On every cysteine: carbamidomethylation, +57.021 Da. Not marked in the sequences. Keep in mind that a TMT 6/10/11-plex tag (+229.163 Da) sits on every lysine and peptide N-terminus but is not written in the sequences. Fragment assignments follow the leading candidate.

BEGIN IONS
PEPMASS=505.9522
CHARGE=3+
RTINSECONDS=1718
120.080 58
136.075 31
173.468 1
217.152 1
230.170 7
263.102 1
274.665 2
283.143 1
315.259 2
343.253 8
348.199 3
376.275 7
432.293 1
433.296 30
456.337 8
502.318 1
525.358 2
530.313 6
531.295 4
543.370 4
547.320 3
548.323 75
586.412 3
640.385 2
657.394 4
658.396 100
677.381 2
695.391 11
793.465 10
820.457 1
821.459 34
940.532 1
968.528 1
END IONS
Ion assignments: 120.080 is imm F, 136.075 is imm Y, 217.152 is y2++, 230.170 is intact tag, 263.102 is int FN[Deamidated], 274.665 is y3++, 315.259 is a1+, 343.253 is b1+, 348.199 is y4++, 376.275 is y1+, 433.296 is y2+, 456.337 is b2+, 525.358 is b3-H2O+, 530.313 is y3-H2O+, 531.295 is y3-NH3+, 543.370 is b3+, 548.323 is y3+, 640.385 is b4-H2O+, 658.396 is b4+, 677.381 is y4-H2O+, 695.391 is y4+, 793.465 is a5+, 821.459 is b5+, 940.532 is a6+, 968.528 is b6+
Best match: LISDYFN[Deamidated]GK
Estimated probability: 99%
Molecular formula: C65[13C]8H112N12[15N]2O20
Monoisotopic mass: 1514.8386 Da
Mass error: -2.5 ppm
Source protein: Heat shock protein 70-like protein (CTHT_0007430, G0RYP6)
Position in protein: 347-355
Taxon: Chaetomium thermophilum
Measured neutral mass: 1514.835 Da

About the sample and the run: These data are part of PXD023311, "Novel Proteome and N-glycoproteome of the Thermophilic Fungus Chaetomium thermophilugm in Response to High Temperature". Sample organism: Thermochaetoides thermophila. The sample: strain: CGMCC 3.17990; material: mycelium; medium: CCM medium; time: 3 days growth; temperature: 30, 50 and 55 °C mixed in one TMT set; fraction: 5. Protein cleavage by trypsin. Acquired on Q Exactive Plus with HCD.